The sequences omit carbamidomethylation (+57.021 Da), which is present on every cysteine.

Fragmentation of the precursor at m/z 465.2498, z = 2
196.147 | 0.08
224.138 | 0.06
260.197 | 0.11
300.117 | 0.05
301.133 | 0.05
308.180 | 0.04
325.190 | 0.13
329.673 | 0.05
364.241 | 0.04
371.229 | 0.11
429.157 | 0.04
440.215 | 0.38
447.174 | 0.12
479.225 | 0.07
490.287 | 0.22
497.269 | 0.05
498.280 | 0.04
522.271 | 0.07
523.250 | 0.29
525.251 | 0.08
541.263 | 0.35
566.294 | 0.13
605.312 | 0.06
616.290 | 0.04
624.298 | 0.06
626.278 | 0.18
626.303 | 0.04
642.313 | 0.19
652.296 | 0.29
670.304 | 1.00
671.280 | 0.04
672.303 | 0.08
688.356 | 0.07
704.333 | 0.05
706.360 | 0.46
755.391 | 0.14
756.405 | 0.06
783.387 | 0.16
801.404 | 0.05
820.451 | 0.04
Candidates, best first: unidentified
Observed mass: 928.485 Da

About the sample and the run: The sample comes from Adineta vaga. Proteins were subjected to digestion with trypsin. Mass spectrometer: timsTOF Pro.